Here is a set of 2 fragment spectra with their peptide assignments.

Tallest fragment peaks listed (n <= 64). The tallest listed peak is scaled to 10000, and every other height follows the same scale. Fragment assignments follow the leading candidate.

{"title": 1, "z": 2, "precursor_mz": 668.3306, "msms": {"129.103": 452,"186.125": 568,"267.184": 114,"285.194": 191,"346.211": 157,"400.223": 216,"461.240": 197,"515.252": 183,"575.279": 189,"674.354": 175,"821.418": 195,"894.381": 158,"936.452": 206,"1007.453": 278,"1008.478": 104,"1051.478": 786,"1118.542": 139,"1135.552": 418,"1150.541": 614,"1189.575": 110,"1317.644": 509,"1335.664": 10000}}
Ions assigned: 346.211 = y(4); 461.240 = y(5); 575.279 = y(6); 674.354 = y(7); 821.418 = y(8); 936.452 = y(9); 1051.478 = y(10); 1150.541 = y(11); 186.125 = b(2); 285.194 = b(3); 400.223 = b(4); 515.252 = b(5); 129.103 = y(1)-H2O; 267.184 = b(3)-H2O; 1335.664 = precursor
Proposed sequence: GKVDDFVNN(deam)GAAK
Conf.: 98%

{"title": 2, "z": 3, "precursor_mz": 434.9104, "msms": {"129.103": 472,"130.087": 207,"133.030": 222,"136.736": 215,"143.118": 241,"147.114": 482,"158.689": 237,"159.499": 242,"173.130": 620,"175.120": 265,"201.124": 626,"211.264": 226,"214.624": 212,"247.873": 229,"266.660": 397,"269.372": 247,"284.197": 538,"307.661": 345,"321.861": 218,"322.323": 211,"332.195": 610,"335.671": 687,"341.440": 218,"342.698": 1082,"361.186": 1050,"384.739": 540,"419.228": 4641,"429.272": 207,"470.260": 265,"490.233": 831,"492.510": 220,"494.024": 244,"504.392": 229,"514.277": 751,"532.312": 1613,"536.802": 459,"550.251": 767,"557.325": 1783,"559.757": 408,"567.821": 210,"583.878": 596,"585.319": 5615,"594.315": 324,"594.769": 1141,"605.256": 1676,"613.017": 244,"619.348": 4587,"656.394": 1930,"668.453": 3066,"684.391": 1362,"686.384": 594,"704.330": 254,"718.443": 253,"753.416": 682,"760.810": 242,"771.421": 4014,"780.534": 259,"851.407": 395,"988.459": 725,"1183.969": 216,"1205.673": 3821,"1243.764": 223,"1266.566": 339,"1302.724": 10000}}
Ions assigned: 147.114 = y(1); 332.195 = y(4); 419.228 = y(5); 532.312 = y(6); 266.660 = y(6)++; 619.348 = y(7); 567.821 = y(11)++; 1205.673 = y(12); 585.319 = b(5); 684.391 = b(6); 342.698 = b(6)++; 771.421 = b(7); 129.103 = y(1)-H2O; 130.087 = y(1)-NH3; 201.124 = y(2)-NH3; 753.416 = b(7)-H2O; 557.325 = a(5); 656.394 = a(6); 1302.724 = precursor
Proposed sequence: PARPYVSISGGAK
Conf.: 99%

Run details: Material from Diplonema papillatum was analysed. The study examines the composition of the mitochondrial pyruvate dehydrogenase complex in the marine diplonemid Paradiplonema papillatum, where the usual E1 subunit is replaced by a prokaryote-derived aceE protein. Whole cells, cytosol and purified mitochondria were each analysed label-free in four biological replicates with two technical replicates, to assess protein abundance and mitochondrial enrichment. Experimental condition: strain: ATCC 50162; material: cells; medium: ocean salt medium with 1% horse serum and 0.04% yeast extract; time: late exponential phase. Enzymatic digestion was performed using trypsin. Mass spectrometer used: LTQ Orbitrap Elite. These are deconvoluted peaks, so an ion of higher charge, the precursor included, can appear at its 1+ m/z.